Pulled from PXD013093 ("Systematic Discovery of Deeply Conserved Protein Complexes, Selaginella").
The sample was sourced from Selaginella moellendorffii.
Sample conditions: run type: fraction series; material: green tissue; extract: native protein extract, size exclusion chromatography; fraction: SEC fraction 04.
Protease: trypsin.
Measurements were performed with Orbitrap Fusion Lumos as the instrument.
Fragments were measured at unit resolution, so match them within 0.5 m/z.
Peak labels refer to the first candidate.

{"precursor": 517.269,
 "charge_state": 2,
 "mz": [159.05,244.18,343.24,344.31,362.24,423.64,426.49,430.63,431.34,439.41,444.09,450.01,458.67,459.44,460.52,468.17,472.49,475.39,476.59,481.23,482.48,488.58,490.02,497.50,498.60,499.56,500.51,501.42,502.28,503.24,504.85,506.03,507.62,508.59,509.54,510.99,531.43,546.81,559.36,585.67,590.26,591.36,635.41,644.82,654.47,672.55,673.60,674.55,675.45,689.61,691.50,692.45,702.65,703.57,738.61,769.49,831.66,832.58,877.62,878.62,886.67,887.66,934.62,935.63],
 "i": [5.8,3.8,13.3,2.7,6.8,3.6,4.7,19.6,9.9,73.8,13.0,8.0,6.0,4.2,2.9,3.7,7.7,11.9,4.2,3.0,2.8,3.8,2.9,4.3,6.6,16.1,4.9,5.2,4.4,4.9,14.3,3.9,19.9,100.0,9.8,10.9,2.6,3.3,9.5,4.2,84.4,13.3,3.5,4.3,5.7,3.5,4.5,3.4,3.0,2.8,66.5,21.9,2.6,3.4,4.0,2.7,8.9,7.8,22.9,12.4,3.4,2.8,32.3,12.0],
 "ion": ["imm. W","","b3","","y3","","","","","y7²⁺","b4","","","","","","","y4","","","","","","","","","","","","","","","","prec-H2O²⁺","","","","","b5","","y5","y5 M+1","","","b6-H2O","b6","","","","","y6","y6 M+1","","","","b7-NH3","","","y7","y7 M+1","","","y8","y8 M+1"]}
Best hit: VGWTDLNTK
Est. probability: 99%
Other candidates: none close
Mods: none
Theoretical neutral mass: 1032.5240 Da
Backbone bonds with an ion: 6 of 8
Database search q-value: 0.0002
Precursor neutral mass: 1032.523 Da
Order not shown by the fragments: N7-K9